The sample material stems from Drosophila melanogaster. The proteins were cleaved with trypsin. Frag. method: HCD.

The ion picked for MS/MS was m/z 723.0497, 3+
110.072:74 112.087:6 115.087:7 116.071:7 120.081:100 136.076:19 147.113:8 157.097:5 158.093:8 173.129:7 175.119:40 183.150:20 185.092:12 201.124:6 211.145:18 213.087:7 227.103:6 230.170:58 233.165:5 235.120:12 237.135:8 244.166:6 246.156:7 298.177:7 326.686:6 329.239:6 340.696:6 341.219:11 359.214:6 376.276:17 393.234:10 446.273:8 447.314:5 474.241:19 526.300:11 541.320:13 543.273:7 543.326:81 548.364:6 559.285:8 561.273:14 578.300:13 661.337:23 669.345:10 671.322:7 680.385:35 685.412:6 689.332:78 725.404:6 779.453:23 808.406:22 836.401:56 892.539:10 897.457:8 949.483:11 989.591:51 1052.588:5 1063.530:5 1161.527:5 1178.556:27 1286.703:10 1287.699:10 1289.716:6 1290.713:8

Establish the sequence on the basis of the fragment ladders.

In neutral form, the 3+ precursor at m/z 723.0497 has a mass of 2166.127 Da.

y ladder as read from the C-terminus, with water plus a proton (19.018) as the base:
y1 175.119: +156.101 = R
y2 246.156: +71.037 = A
y4 446.273: +200.117 = perhaps L/I + S, or T + V (order unknown)
y5 543.326: +97.053 = P
y6 680.385: +137.059 = H
y7 779.453: +99.068 = V
y8 892.539: +113.086 = L/I
y9 989.591: +97.052 = P
Step from the last y ion to MH+: 1177.54 = an unresolved gap

The b ions, taken from the N-terminus, build up from a proton (1.007):
b1 359.214: +358.207 = E with the terminal +229.16
b2 474.241: +115.027 = D
b3 561.273: +87.032 = S
b4 689.332: +128.059 = Q
b5 836.401: +147.069 = F
b6 949.483: +113.082 = L/I
b7 1063.530: +114.047 = N
b8 1178.556: +115.026 = D

From these steps alone: (+229.16)-EDSQFLNDPLVHP(200.117 Da)AR. L is written for L/I.

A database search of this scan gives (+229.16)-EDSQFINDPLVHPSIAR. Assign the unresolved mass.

The gap of 200.117 is SI, calculated 200.116.
Peptide mass: 2166.127 Da (calculated).

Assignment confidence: 0.99
What each peak is: 110.07 is H immonium | 112.09 is R-NH3 immonium | 120.08 is F immonium | 157.10 is int. PS-CO | 158.09 is y1-NH3 | 173.13 is int. SI-CO | 175.12 is y1 | 183.15 is int. PL-CO | 185.09 is int. PS | 201.12 is int. SI | 211.15 is int. PL | 213.09 is int. DP | 230.17 is tag ion | 235.12 is int. HP | 237.14 is int. VH | 246.16 is y2 | 298.18 is int. PSI | 340.70 is y6++ | 359.21 is b1 | 446.27 is y4 | 474.24 is b2 | 526.30 is y5-NH3 | 543.33 is y5 | 561.27 is b3 | 661.34 is a4 | 671.32 is b4-H2O | 680.39 is y6 | 689.33 is b4 | 779.45 is y7 | 808.41 is a5 | 836.40 is b5 | 892.54 is y8 | 949.48 is b6 | 989.59 is y9 | 1063.53 is b7 | 1161.53 is b8-NH3 | 1178.56 is b8